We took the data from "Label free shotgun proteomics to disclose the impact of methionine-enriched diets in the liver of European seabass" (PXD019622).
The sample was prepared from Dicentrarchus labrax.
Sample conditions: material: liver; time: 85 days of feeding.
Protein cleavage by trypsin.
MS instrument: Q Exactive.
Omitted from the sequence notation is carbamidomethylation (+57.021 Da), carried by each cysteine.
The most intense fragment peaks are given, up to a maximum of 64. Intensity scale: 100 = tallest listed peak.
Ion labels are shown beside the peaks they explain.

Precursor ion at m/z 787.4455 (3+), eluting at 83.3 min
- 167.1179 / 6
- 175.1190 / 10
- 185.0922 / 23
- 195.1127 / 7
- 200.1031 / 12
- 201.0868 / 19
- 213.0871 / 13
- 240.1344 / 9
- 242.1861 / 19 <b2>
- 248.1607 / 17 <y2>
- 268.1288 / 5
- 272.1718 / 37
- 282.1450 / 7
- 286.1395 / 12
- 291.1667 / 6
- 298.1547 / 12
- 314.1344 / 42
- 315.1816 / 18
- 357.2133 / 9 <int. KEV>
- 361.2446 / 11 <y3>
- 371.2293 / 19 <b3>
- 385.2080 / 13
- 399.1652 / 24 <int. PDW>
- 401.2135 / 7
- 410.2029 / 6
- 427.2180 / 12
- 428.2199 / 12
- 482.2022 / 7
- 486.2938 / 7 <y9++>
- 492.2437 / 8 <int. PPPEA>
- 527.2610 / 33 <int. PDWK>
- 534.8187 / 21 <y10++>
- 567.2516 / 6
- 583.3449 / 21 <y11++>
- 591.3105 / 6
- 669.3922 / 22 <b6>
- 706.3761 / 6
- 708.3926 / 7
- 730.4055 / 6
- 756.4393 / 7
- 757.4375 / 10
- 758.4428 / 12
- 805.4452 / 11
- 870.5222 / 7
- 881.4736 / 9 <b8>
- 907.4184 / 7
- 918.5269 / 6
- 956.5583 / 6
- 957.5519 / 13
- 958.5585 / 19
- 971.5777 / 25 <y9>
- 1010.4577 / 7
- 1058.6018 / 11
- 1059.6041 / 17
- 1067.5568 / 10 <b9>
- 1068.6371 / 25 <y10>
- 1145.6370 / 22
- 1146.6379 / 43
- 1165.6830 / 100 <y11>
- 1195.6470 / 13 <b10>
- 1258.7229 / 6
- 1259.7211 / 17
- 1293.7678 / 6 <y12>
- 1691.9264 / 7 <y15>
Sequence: IKEVAQPDWKPPPEATLVLTK
Probability correct: 99%
Modified residues: none
Elemental formula: C110H178N26O31
Theoretical neutral mass: 2359.3151 Da
Precursor mass error: -0.2 ppm
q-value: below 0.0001
Protein: Protein disulfide-isomerase A4 (PDIA4, E6ZII6)
Location: 162-182
Taxon: Dicentrarchus labrax
Order taken from the database: I1-K2, V4-Q6, P7-D8, P13-V18, T20-K21